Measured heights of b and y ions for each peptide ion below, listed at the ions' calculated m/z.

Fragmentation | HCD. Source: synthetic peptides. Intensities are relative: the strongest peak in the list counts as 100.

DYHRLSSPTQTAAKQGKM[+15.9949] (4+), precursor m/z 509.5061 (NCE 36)
BEGIN PEAKS
166.053|100 (y1+)
229.119|3 (b5+++)
279.098|9 (b2+)
286.632|29 (b4++)
287.140|9 (b7+++)
294.148|9 (y2+)
304.165|17 (y5++)
339.684|23 (y6++)
343.174|20 (b5++)
351.170|29 (y3+)
353.174|6 (b9+++)
375.202|14 (y7++)
386.690|40 (b6++)
392.873|37 (y11+++)
416.156|11 (b3+)
421.884|3 (y12+++)
425.726|14 (y8++)
429.542|6 (b11+++)
430.206|46 (b7++)
478.733|9 (b8++)
479.228|31 (y4+)
489.755|20 (y9++)
529.257|49 (b9++)
540.279|26 (y10++)
540.623|23 (y15+++)
572.258|20 (b4+)
586.309|74 (y16+++)
588.806|40 (y11++)
593.286|37 (b10++)
607.323|29 (y5+)
623.990|9 (b17+++)
632.322|11 (y12++)
643.810|23 (b11++)
675.838|6 (y13++)
678.360|43 (y6+)
714.847|6 (b13++)
732.380|3 (y14++)
749.397|20 (y7+)
772.374|11 (b6+)
850.445|14 (y8+)
859.406|14 (b7+)
1057.506|3 (b9+)
END PEAKS

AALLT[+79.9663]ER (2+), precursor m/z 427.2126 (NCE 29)
BEGIN PEAKS
143.081|100 (b2+)
175.119|56 (y1+)
256.166|51 (b3+)
299.633|9 (y4++)
304.162|59 (y2+)
356.175|63 (y5++)
391.694|9 (y6++)
485.176|40 (y3+)
598.260|73 (y4+)
711.344|68 (y5+)
782.381|17 (y6+)
END PEAKS

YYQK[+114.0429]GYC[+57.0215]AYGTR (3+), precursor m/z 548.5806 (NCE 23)
BEGIN PEAKS
175.119|14 (y1+)
276.167|9 (y2+)
327.134|33 (b2+)
333.188|45 (y3+)
364.163|37 (y6++)
455.193|16 (b3+)
459.211|20 (b6++)
496.251|93 (y4+)
567.289|93 (y5+)
574.745|16 (b8++)
595.275|53 (y9++)
659.304|100 (y10++)
727.319|59 (y6+)
740.836|37 (y11++)
754.352|14 (b5+)
917.415|17 (b6+)
END PEAKS

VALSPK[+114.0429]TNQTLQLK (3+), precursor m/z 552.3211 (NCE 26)
BEGIN PEAKS
147.113|3 (y1+)
171.113|21 (b2+)
260.197|3 (y2+)
284.197|5 (b3+)
371.229|5 (b4+)
388.255|2 (y3+)
501.340|4 (y4+)
594.341|3 (y9++)
602.387|8 (y5+)
634.354|10 (b11++)
642.867|100 (y10++)
686.383|43 (y11++)
730.446|4 (y6+)
742.925|26 (y12++)
778.444|15 (y13++)
844.489|3 (y7+)
945.536|6 (y8+)
1187.674|1 (y9+)
1284.727|2 (y10+)
END PEAKS

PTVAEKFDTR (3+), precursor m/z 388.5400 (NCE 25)
BEGIN PEAKS
175.119|3 (y1+)
199.108|20 (b2+)
269.635|9 (y4++)
276.167|100 (y2+)
298.176|7 (b3+)
333.682|10 (y5++)
369.213|10 (b4+)
387.213|3 (b7++)
391.194|28 (y3+)
398.203|6 (y6++)
433.722|40 (y7++)
444.727|10 (b8++)
483.256|48 (y8++)
498.256|9 (b5+)
533.780|74 (y9++)
538.262|45 (y4+)
626.351|3 (b6+)
666.357|13 (y5+)
795.400|11 (y6+)
866.437|24 (y7+)
END PEAKS

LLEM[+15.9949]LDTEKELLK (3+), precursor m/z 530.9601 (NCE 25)
BEGIN PEAKS
147.113|4 (y1+)
227.175|22 (b2+)
260.197|1 (y2+)
356.218|1 (b3+)
430.758|4 (y7++)
488.271|2 (y8++)
544.814|3 (y9++)
609.800|1 (b10++)
618.331|12 (y10++)
682.853|100 (y11++)
739.395|39 (y12++)
860.509|1 (y7+)
975.536|1 (y8+)
1088.620|1 (y9+)
END PEAKS

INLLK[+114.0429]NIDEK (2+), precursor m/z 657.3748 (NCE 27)
BEGIN PEAKS
147.113|11 (y1+)
228.134|100 (b2+)
276.155|31 (y2+)
341.218|66 (b3+)
391.182|24 (y3+)
430.727|2 (y6++)
454.302|9 (b4+)
487.269|11 (y7++)
504.266|9 (y4+)
543.811|52 (y8++)
600.833|56 (y9++)
618.309|56 (y5+)
696.440|17 (b5+)
810.483|5 (b6+)
860.447|91 (y6+)
923.567|8 (b7+)
973.531|76 (y7+)
1038.594|13 (b8+)
1086.615|65 (y8+)
1167.637|5 (b9+)
1200.658|16 (y9+)
END PEAKS